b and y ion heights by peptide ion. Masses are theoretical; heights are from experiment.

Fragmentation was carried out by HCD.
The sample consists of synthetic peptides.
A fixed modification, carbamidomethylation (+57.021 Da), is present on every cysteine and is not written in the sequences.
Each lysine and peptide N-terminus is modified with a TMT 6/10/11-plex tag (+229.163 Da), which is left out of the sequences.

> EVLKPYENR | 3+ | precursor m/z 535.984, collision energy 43
mz: 175.1190, int: 62 y1
mz: 289.1619, int: 91 y2
mz: 339.6639, int: 1 y5 2+
mz: 359.2128, int: 65 b1
mz: 418.2045, int: 5 y3
mz: 458.2812, int: 55 b2
mz: 464.8152, int: 100 b4 2+
mz: 513.3416, int: 4 b5 2+
mz: 518.2928, int: 6 y6 2+
mz: 571.3653, int: 30 b3
mz: 574.8349, int: 7 y7 2+
mz: 581.2678, int: 5 y4
mz: 594.8733, int: 14 b6 2+
mz: 624.3691, int: 13 y8 2+
mz: 659.3946, int: 12 b7 2+
mz: 678.3206, int: 45 y5
mz: 716.4160, int: 13 b8 2+
mz: 928.6232, int: 1 b4
mz: 1035.5785, int: 3 y6
mz: 1148.6625, int: 3 y7

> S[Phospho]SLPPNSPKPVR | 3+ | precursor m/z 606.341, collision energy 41
mz: 175.1190, int: 100 y1
mz: 274.1874, int: 6 y2
mz: 371.2401, int: 32 y3
mz: 397.1686, int: 18 b1
mz: 413.2790, int: 10 y5 2+
mz: 456.7950, int: 12 y6 2+
mz: 484.2006, int: 9 b2
mz: 513.8165, int: 6 y7 2+
mz: 562.3429, int: 49 y8 2+
mz: 597.2847, int: 33 b3
mz: 610.8693, int: 65 y9 2+
mz: 667.4113, int: 7 y10 2+
mz: 912.5828, int: 8 y6
mz: 1026.6257, int: 9 y7
mz: 1123.6785, int: 30 y8
mz: 1220.7313, int: 21 y9

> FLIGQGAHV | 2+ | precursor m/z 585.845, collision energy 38
mz: 255.1452, int: 100 y2
mz: 326.1823, int: 7 y3
mz: 377.2386, int: 28 b1
mz: 383.2037, int: 9 y4
mz: 490.3227, int: 54 b2
mz: 511.2623, int: 1 y5
mz: 527.3058, int: 17 b8 2+
mz: 568.2838, int: 8 y6
mz: 603.4067, int: 55 b3
mz: 660.4282, int: 25 b4
mz: 681.3679, int: 4 y7
mz: 788.4868, int: 27 b5
mz: 794.4519, int: 4 y8
mz: 845.5082, int: 79 b6
mz: 916.5453, int: 78 b7

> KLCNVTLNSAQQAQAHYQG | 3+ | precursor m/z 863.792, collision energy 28
mz: 367.1612, int: 14 y3
mz: 430.7751, int: 11 b3 2+
mz: 487.7965, int: 30 b4 2+
mz: 504.2201, int: 59 y4
mz: 537.3307, int: 73 b5 2+
mz: 575.2573, int: 41 y5
mz: 587.4281, int: 14 b1
mz: 587.8546, int: 95 b6 2+
mz: 644.3966, int: 100 b7 2+
mz: 701.4180, int: 78 b8 2+
mz: 744.9341, int: 65 b9 2+
mz: 774.3529, int: 22 y7
mz: 780.4526, int: 57 b10 2+
mz: 844.4819, int: 84 b11 2+
mz: 902.4115, int: 27 y8
mz: 908.5112, int: 43 b12 2+
mz: 944.0298, int: 51 b13 2+
mz: 1008.0590, int: 68 b14 2+
mz: 1043.5776, int: 76 b15 2+
mz: 1188.5392, int: 22 y11
mz: 1302.5822, int: 19 y12

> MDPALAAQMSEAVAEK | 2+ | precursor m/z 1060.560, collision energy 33
mz: 361.2107, int: 11 b1
mz: 376.2757, int: 18 y1
mz: 476.2376, int: 100 b2
mz: 505.3183, int: 11 y2
mz: 573.2904, int: 2 b3
mz: 576.3555, int: 20 y3
mz: 644.3275, int: 10 b4
mz: 675.4238, int: 7 y4
mz: 746.4610, int: 9 y5
mz: 757.4116, int: 16 b5
mz: 822.9451, int: 1 y14 2+
mz: 828.4487, int: 15 b6
mz: 875.5035, int: 4 y6
mz: 899.4858, int: 9 b7
mz: 962.5356, int: 10 y7
mz: 1027.5444, int: 9 b8
mz: 1093.5760, int: 8 y8
mz: 1158.5848, int: 4 b9
mz: 1221.6346, int: 6 y9
mz: 1245.6169, int: 2 b10
mz: 1292.6718, int: 10 y10
mz: 1363.7089, int: 10 y11
mz: 1374.6595, int: 4 b11
mz: 1445.6967, int: 4 b12
mz: 1476.7930, int: 3 y12
mz: 1544.7650, int: 3 b13
mz: 1615.8021, int: 1 b14
mz: 1644.8828, int: 18 y14
mz: 1744.8447, int: 2 b15
mz: 1759.9098, int: 1 y15

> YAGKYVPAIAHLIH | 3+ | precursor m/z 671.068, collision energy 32
mz: 156.0768, int: 58 y1
mz: 269.1608, int: 26 y2
mz: 382.2449, int: 6 y3
mz: 393.2336, int: 2 b1
mz: 439.7787, int: 2 b4 2+
mz: 464.2707, int: 1 b2
mz: 519.3038, int: 3 y4
mz: 521.3103, int: 8 b5 2+
mz: 570.8445, int: 32 b6 2+
mz: 590.3409, int: 2 y5
mz: 619.3709, int: 11 b7 2+
mz: 654.8895, int: 30 b8 2+
mz: 711.4315, int: 30 b9 2+
mz: 746.9500, int: 100 b10 2+
mz: 815.4795, int: 23 b11 2+
mz: 871.5148, int: 3 y8
mz: 872.0215, int: 9 b12 2+
mz: 928.5635, int: 5 b13 2+
mz: 1041.6133, int: 1 b5
mz: 1140.6818, int: 3 b6
mz: 1492.8928, int: 2 b10

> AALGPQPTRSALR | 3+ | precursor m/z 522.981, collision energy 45
mz: 175.1190, int: 58 y1
mz: 288.2030, int: 3 y2
mz: 301.2073, int: 29 b1
mz: 359.2401, int: 4 y3
mz: 372.2444, int: 62 b2
mz: 400.7405, int: 3 y7 2+
mz: 446.2722, int: 12 y4
mz: 485.3285, int: 35 b3
mz: 513.2961, int: 5 y9 2+
mz: 541.8069, int: 6 y10 2+
mz: 542.3500, int: 100 b4
mz: 561.3351, int: 3 b9 2+
mz: 604.8511, int: 3 b10 2+
mz: 633.8675, int: 5 y12 2+
mz: 640.3696, int: 2 b11 2+
mz: 696.9117, int: 2 b12 2+
mz: 767.4613, int: 8 b6
mz: 800.4737, int: 2 y7
mz: 965.5618, int: 3 b8
mz: 1025.5851, int: 2 y9
mz: 1082.6066, int: 2 y10
mz: 1208.6949, int: 3 b10

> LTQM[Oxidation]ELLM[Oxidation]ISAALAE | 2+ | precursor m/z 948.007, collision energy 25
mz: 148.0604, int: 14 y1
mz: 219.0975, int: 29 y2
mz: 332.1816, int: 21 y3
mz: 403.2187, int: 21 y4
mz: 474.2558, int: 7 y5
mz: 561.2878, int: 14 y6
mz: 674.3719, int: 7 y7
mz: 848.4385, int: 21 b5
mz: 961.5226, int: 57 b6
mz: 1074.6067, int: 100 b7
mz: 1221.6421, int: 57 b8
mz: 1334.7261, int: 36 b9
mz: 1492.7953, int: 14 b11

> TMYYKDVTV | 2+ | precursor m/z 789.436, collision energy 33
mz: 219.1339, int: 2 y2
mz: 331.2179, int: 11 b1
mz: 462.2584, int: 10 b2
mz: 573.3251, int: 9 b5 2+
mz: 625.3217, int: 9 b3
mz: 630.8386, int: 100 b6 2+
mz: 680.3728, int: 38 b7 2+
mz: 730.8966, int: 26 b8 2+
mz: 788.3850, int: 5 b4
mz: 790.4872, int: 6 y5
mz: 953.5505, int: 6 y6
mz: 1116.6139, int: 6 y7
mz: 1247.6543, int: 7 y8
mz: 1260.6699, int: 1 b6

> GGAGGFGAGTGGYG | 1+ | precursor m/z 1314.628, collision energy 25
mz: 287.1917, int: 8 b1
mz: 344.2131, int: 8 b2
mz: 415.2502, int: 34 b3
mz: 454.1932, int: 1 y5
mz: 472.2717, int: 25 b4
mz: 511.2147, int: 4 y6
mz: 529.2932, int: 34 b5
mz: 582.2518, int: 4 y7
mz: 639.2733, int: 9 y8
mz: 676.3616, int: 87 b6
mz: 733.3831, int: 46 b7
mz: 786.3417, int: 7 y9
mz: 804.4202, int: 100 b8
mz: 843.3632, int: 5 y10
mz: 861.4417, int: 46 b9
mz: 900.3846, int: 10 y11
mz: 962.4893, int: 73 b10
mz: 971.4218, int: 4 y12
mz: 1019.5108, int: 38 b11
mz: 1028.4432, int: 12 y13
mz: 1076.5322, int: 43 b12
mz: 1239.5956, int: 80 b13